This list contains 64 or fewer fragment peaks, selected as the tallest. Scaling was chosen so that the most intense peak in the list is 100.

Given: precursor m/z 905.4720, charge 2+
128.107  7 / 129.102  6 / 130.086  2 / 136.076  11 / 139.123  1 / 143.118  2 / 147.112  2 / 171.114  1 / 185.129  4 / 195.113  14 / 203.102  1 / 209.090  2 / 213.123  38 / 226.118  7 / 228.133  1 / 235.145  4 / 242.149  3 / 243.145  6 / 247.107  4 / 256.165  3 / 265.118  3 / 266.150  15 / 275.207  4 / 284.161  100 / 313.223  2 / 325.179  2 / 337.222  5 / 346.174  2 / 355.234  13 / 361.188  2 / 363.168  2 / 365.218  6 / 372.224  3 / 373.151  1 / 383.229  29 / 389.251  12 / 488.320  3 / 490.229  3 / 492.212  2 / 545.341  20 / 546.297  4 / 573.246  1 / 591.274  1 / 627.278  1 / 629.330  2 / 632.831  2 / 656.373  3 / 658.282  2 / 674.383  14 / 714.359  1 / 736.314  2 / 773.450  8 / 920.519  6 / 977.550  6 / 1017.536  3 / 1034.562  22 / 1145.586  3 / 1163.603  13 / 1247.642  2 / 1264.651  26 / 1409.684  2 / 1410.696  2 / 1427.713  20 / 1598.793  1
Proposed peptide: [Acetyl]-LGAVYTEGGFVEGVNKK
Reliability: 99%
Other candidates: none in contention
Mods: acetylation on the N-terminus; Formula: C82H128N20O26; Mass error: -0.8 ppm; Matched intensity: 90%; From protein: Bile salt-activated lipase (CEL, P19835); Location: 23-39; Order not shown by the fragments: L1-G2
Peak identities: 128.107: a1; 129.102: y1-H2O; 130.086: y1-NH3; 136.076: immonium Y; 143.118: int. AV-CO; 147.112: y1; 171.114: int. AV; 185.129: a2; 195.113: b2-H2O; 213.123: b2; 228.133: int. GAV; 243.145: int. NK; 247.107: int. YT-H2O; 256.165: a3; 265.118: int. YT; 266.150: b3-H2O; 275.207: y2; 284.161: b3; 355.234: a4; 361.188: int. GGFV; 365.218: b4-H2O; 372.224: y3-NH3; 383.229: b4; 389.251: y3; 488.320: y4; 545.341: y5; 546.297: b5; 629.330: b6-H2O; 632.831: y12^2; 656.373: y6-H2O; 674.383: y6; 714.359: y13^2; 773.450: y7; 920.519: y8; 977.550: y9; 1017.536: y10-NH3; 1034.562: y10; 1145.586: y11-H2O; 1163.603: y11; 1264.651: y12; 1410.696: y13-NH3; 1427.713: y13

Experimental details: The sample comes from Homo sapiens. The proteins were cleaved with trypsin. The fragments were produced by HCD.